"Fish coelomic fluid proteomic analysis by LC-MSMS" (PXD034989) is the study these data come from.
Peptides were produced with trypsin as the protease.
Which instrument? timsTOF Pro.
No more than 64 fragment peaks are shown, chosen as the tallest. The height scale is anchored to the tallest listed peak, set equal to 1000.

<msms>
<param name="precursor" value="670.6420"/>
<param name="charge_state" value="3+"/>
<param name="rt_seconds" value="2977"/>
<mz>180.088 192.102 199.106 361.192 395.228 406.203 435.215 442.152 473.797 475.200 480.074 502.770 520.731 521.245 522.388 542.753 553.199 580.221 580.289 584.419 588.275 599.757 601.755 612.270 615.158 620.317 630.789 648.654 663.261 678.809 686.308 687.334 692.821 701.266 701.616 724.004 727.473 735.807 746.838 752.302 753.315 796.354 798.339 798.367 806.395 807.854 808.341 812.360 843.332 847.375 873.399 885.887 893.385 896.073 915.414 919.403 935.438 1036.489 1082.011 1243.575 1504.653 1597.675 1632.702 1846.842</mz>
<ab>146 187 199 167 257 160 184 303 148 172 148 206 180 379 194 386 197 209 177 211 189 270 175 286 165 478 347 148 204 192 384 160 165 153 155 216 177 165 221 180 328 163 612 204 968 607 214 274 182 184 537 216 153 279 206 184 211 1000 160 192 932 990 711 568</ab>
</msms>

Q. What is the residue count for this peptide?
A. The peptide is 16 residues long.

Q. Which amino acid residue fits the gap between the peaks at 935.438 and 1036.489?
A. The distance between the peaks is 101.051, which fits the residue mass of threonine (T), 101.048.

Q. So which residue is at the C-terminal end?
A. R, that is, arginine.

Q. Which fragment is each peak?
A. 521.25 y4 | 620.32 y5 | 630.79 y10^2+ | 686.31 y11-18^2+ | 806.40 y6 | 807.85 y13-18^2+ | 808.34 y13-17^2+ | 873.40 y14^2+ | 915.41 y15-17^2+ | 935.44 y7 | 1036.49 y8 | 1504.65 y12 | 1632.70 y13 | 1846.84 y15

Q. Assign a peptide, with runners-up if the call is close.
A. YTIQDESHTEWVSC[+57.0215]VR
P(correct): 0.99